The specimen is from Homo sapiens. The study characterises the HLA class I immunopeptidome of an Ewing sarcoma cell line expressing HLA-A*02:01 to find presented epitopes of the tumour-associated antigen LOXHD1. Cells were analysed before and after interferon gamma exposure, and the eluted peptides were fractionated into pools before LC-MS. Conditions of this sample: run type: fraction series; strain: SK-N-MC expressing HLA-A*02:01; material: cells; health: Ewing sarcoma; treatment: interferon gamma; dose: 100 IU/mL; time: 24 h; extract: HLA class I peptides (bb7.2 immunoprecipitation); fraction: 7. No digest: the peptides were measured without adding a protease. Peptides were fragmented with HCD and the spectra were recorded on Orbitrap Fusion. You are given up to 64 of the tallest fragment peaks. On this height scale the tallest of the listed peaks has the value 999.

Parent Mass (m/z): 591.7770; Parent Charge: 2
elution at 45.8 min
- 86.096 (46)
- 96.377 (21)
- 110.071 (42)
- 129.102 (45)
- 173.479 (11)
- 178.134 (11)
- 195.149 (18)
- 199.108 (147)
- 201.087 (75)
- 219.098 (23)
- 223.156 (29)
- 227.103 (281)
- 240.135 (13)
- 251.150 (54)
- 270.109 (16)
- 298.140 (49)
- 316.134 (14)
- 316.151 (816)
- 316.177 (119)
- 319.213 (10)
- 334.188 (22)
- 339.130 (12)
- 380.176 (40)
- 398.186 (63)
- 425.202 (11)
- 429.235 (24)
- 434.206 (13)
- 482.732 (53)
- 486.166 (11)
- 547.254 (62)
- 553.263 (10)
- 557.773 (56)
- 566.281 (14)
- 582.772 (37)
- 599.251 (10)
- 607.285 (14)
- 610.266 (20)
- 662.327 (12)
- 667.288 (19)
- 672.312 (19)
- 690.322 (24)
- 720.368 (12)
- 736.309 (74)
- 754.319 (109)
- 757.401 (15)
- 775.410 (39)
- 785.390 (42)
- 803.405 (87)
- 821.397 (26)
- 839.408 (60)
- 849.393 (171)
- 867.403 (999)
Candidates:
#1 HLM[+15.9949]PDGSLPEA (confidence 99%)
Mods: oxidation on M3
Molecular formula: C50H79N13O18S
Intensity explained: 86%
Bond coverage: 8 of 10
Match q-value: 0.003
Protein: Sphingomyelin phosphodiesterase (SMPD1, P17405)
Residues: 611-621
Species: Homo sapiens
Interpreted peaks:
86.096  imm L/I
110.071  imm H
199.108  int. PE-CO
201.087  y2-H2O+
219.098  y2+
223.156  a2+
227.103  int. PE
251.150  b2+
270.109  int. PDG
298.140  y3-H2O+
316.151  y3+
334.188  b3-CH4SO+
380.176  b3-H2O+
398.186  b3+
425.202  b8-H2O++
429.235  y4+
434.206  b8++
482.732  b9++
547.254  b10++
582.772  precursor-H2O++
610.266  b5+
667.288  b6+
690.322  b7-CH4SO+
736.309  b7-H2O+
754.319  b7+
803.405  b8-CH4SO+
839.408  a8+
849.393  b8-H2O+
867.403  b8+